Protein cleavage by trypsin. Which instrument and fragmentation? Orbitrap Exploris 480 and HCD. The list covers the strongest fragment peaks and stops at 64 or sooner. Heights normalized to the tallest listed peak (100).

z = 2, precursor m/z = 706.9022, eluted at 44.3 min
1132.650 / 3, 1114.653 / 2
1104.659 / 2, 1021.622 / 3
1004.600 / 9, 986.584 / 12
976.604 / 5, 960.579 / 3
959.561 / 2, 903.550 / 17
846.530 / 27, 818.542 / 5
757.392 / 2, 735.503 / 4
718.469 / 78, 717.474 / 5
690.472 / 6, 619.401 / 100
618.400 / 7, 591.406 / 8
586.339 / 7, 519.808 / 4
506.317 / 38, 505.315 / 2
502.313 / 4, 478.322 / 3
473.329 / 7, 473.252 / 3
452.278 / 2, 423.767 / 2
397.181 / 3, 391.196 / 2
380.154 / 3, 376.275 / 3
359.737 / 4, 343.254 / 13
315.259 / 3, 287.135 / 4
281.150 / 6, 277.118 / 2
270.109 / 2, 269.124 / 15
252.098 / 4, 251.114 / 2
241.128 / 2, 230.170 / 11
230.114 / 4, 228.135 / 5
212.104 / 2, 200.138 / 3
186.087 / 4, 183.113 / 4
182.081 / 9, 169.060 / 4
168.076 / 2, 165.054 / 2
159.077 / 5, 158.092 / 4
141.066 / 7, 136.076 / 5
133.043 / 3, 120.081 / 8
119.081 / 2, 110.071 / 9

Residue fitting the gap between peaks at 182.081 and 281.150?
The separation is 99.069, consistent with valine (V) at residue mass 99.068.

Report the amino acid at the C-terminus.
Tyrosine (Y)

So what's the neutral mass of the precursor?
The m/z less the proton mass (1.00728), all multiplied by 2, is 1411.790 Da.

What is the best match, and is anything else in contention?
[TMT6plex]-LYLVQGTQVY
Match confidence: 0.99

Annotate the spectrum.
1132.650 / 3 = b8, 1114.653 / 2 = b8-H2O
1104.659 / 2 = a8, 1021.622 / 3 = unknown
1004.600 / 9 = b7, 986.584 / 12 = b7-H2O
976.604 / 5 = a7, 960.579 / 3 = unknown
959.561 / 2 = unknown, 903.550 / 17 = b6
846.530 / 27 = b5, 818.542 / 5 = unknown
757.392 / 2 = unknown, 735.503 / 4 = unknown
718.469 / 78 = b4, 717.474 / 5 = unknown
690.472 / 6 = a4, 619.401 / 100 = b3
618.400 / 7 = unknown, 591.406 / 8 = a3
586.339 / 7 = unknown, 519.808 / 4 = unknown
506.317 / 38 = b2, 505.315 / 2 = unknown
502.313 / 4 = unknown, 478.322 / 3 = a2
473.329 / 7 = unknown, 473.252 / 3 = unknown
452.278 / 2 = unknown, 423.767 / 2 = unknown
397.181 / 3 = unknown, 391.196 / 2 = y3-H2O
380.154 / 3 = unknown, 376.275 / 3 = unknown
359.737 / 4 = unknown, 343.254 / 13 = b1
315.259 / 3 = a1, 287.135 / 4 = int(QGT)
281.150 / 6 = y2, 277.118 / 2 = unknown
270.109 / 2 = unknown, 269.124 / 15 = int(QGT-H2O)
252.098 / 4 = unknown, 251.114 / 2 = unknown
241.128 / 2 = unknown, 230.170 / 11 = cleaved tag
230.114 / 4 = int(TQ), 228.135 / 5 = int(VQ)
212.104 / 2 = int(TQ-H2O), 200.138 / 3 = int(VQ-CO)
186.087 / 4 = int(QG), 183.113 / 4 = unknown
182.081 / 9 = y1, 169.060 / 4 = unknown
168.076 / 2 = unknown, 165.054 / 2 = unknown
159.077 / 5 = int(GT), 158.092 / 4 = int(QG-CO)
141.066 / 7 = int(GT-H2O), 136.076 / 5 = imm. Y
133.043 / 3 = unknown, 120.081 / 8 = unknown
119.081 / 2 = unknown, 110.071 / 9 = unknown

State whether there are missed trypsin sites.
The peptide contains none.

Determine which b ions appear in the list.
b1, b2, b3, b4, b5, b6, b7 and b8.